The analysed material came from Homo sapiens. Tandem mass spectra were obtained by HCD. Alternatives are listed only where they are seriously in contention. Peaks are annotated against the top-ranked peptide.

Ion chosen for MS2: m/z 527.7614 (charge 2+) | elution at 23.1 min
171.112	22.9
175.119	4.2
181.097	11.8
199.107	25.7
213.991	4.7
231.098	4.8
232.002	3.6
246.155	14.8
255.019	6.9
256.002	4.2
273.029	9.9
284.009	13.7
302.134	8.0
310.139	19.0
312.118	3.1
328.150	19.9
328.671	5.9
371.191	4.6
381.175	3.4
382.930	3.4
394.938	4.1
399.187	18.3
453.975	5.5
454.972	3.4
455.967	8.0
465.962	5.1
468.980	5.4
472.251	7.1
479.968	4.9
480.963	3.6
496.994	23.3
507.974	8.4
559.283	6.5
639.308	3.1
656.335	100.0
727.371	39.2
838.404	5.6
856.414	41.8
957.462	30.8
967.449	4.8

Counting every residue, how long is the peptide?
Peptide length = 10 residues.

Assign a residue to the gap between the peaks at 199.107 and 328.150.
A gap of 129.043 fits glutamate (E), residue mass 129.043.

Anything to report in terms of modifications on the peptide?
No, there is none to report.

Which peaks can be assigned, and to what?
a2 171.112 | y1 175.119 | b2-H2O 181.097 | b2 199.107 | int(TE) 231.098 | y2 246.155 | int(TEA) 302.134 | b3-H2O 310.139 | b3 328.150 | y6^2 328.671 | a4 371.191 | b4-H2O 381.175 | b4 399.187 | y4 472.251 | y5 559.283 | y6-NH3 639.308 | y6 656.335 | y7 727.371 | y8-H2O 838.404 | y8 856.414 | y9 957.462

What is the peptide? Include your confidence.
PTEAPSPEAR
Confidence: high